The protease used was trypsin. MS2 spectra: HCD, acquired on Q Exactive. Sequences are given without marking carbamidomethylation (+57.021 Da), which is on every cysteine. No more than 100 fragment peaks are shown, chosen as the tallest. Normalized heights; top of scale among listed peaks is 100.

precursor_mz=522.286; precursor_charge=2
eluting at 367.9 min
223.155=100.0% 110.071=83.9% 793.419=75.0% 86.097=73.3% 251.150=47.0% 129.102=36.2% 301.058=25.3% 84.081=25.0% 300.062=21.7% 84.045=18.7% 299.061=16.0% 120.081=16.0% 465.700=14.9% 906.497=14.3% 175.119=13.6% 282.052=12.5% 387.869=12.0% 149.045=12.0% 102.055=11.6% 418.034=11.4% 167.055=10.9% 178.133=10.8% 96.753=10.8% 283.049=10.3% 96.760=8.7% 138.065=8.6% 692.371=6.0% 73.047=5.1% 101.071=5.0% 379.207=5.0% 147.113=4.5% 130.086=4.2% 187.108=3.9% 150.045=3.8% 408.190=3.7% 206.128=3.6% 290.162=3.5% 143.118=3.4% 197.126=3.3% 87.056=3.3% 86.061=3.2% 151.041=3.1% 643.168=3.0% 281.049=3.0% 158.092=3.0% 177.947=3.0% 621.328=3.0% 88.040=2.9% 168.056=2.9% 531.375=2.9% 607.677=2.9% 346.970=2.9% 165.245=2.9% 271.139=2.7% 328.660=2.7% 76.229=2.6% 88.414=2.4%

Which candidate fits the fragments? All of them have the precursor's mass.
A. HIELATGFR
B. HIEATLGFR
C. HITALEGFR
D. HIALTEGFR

HITALEGFR, candidate C.

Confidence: 99%
Peaks accounted for:
y(1)+ 175.12
y(3)+ 379.21
y(5)+ 621.33
y(6)+ 692.37
y(7)+ 793.42
y(8)+ 906.50
b(2)+ 251.15
y(1)-NH3+ 158.09
a(2)+ 223.16
imm(E-H2O) 84.05
imm(L/I) 86.10
imm(E) 102.06
imm(H) 110.07
imm(F) 120.08